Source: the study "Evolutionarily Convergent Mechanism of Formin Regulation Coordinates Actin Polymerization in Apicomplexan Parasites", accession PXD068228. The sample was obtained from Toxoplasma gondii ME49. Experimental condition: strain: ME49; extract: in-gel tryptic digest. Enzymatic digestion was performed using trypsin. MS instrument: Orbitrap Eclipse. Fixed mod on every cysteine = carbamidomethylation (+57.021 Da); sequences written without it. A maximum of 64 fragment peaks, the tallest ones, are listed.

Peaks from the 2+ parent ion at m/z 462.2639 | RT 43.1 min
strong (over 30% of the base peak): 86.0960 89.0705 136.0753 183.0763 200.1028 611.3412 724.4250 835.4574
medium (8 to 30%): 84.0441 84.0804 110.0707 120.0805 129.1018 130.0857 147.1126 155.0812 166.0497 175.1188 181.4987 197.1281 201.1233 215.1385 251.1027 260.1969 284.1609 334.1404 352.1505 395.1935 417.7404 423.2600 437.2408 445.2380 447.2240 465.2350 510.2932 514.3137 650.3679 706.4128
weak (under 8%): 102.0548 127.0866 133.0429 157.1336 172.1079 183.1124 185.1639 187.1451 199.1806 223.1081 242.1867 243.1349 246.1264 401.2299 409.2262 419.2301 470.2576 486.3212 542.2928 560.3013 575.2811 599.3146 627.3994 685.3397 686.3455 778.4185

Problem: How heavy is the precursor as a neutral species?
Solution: Result 922.513 Da; calc: (m/z − 1.00728) × 2.

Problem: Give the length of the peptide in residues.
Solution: 8 residues in total.

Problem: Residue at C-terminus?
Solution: K (lysine).

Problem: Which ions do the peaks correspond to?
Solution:
147.1126,y1+ +K
260.1969,y2+ +L
423.2600,y3+ +Y
510.2932,y4+ +S
611.3412,y5+ +T
724.4250,y6+ +L
200.1028,b2+ +AQ
129.1018,y1-H2O+
130.0857,y1-NH3+
242.1867,y2-H2O+
706.4128,y6-H2O+
835.4574,y7-NH3+
417.7404,y7-H2O++
183.0763,b2-NH3+
172.1079,a2+
187.1451,internal LT-CO
197.1281,internal LT-H2O
215.1385,internal LT
223.1081,internal SY-CO
251.1027,internal SY
334.1404,internal TSY-H2O
352.1505,internal TSY
465.2350,internal LTSY
84.0441,imm Q-NH3
84.0804,imm K-NH3
86.0960,imm L/I
136.0753,imm Y

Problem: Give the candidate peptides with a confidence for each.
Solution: AQLTSYLK - firm
Looks chimeric with: RPFILCGPPGSGK [z=3] - b3+ 401.2299, y5+ 445.2380, b4+ 514.3137, y6+ 542.2928, y7+ 599.3146, b5+ 627.3994